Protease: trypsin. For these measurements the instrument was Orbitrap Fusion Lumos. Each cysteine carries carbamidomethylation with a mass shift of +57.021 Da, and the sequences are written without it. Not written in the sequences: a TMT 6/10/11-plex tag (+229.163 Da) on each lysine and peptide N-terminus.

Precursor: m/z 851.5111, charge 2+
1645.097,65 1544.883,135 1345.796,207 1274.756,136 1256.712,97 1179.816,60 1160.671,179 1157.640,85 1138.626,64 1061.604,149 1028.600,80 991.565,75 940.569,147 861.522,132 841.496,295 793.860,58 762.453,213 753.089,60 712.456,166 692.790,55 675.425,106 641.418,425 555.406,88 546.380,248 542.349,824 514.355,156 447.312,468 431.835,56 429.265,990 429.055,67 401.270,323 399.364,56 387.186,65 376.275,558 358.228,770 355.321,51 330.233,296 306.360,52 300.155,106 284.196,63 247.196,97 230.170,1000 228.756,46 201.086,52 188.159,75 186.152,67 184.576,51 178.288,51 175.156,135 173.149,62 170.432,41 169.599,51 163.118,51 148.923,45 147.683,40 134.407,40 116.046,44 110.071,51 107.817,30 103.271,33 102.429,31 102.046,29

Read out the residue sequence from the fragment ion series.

Precursor (2+) at m/z 851.5111: neutral mass 1701.008 Da.

y series, read from the C-terminus, starting from water plus a proton (19.018):
y1 376.275: +357.257 = K(+229.16)
y2 447.312: +71.037 = A
y3 546.380: +99.068 = V
y4 675.425: +129.045 = E
y5 762.453: +87.028 = S
y6 861.522: +99.069 = V
y8 1061.604: +200.082 = a mass that would fit A + E
y9 1160.671: +99.067 = V
Final y -> MH+: 541.34 = a stretch that the mass alone does not identify

Beginning at a proton (1.007), read the b ions from the N-terminus:
b1 358.228: +357.221 = Q with the terminal +229.16
b2 429.265: +71.037 = A
b3 542.349: +113.084 = L/I
b4 641.418: +99.069 = V
b5 712.456: +71.038 = A
b6 841.496: +129.040 = E
b7 940.569: +99.073 = V

The assignment is QAIVAEVSEVAK, and calculation gives its mass as 1701.008 Da. These steps cannot tell L from I.

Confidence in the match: 0.99
Peak annotations:
mz,ion
376.275,y(1) +K
447.312,y(2) +A
546.380,y(3) +V
675.425,y(4) +E
762.453,y(5) +S
861.522,y(6) +V
1061.604,y(8) +AE
1160.671,y(9) +V
358.228,b(1) +Q
429.265,b(2) +A
542.349,b(3) +I
641.418,b(4) +V
712.456,b(5) +A
841.496,b(6) +E
940.569,b(7) +V
1138.626,b(9)-H2O
330.233,a(1)
401.270,a(2)
514.355,a(3)
201.086,int. AE
284.196,int. AIV
300.155,int. VAE
387.186,int. AEVS
230.170,intact tag